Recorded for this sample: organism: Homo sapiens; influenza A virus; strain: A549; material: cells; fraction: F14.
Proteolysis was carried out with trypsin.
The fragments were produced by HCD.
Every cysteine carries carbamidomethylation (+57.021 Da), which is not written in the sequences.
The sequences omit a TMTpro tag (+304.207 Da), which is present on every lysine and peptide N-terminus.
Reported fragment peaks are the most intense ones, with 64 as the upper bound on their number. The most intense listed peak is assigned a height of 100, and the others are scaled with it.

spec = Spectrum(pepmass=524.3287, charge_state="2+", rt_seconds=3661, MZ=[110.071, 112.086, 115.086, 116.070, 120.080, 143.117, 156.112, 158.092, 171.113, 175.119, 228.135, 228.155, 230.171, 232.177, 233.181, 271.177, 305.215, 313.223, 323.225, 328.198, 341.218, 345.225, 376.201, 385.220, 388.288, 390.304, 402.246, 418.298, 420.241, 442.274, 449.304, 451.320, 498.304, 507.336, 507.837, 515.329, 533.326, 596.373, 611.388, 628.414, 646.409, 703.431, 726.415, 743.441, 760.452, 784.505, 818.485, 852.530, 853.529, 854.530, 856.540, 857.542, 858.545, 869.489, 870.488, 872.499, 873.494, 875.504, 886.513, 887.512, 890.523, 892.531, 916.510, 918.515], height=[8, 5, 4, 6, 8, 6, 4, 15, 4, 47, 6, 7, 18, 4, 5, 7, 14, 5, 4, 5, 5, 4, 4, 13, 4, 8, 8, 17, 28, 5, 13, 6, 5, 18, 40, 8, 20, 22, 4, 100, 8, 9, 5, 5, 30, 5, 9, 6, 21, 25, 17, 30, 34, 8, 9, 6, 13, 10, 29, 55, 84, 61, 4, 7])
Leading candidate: DILGGIR, 80% or DILGGLR, 20%
I/L variants: identical fragment masses.
Assigned peaks for the first candidate: {"112.09": "Imm-R-NH3", "158.09": "y1-NH3", "175.12": "y1", "228.14": "LGG internal", "271.18": "y2-NH3", "305.22": "intact tag", "328.20": "y3-NH3", "341.22": "ILGG internal", "345.23": "y3", "385.22": "y4-NH3", "402.25": "y4", "420.24": "b1", "498.30": "y5-NH3", "515.33": "y5", "533.33": "b2", "611.39": "y6-NH3", "628.41": "y6", "646.41": "b3", "703.43": "b4", "760.45": "b5"}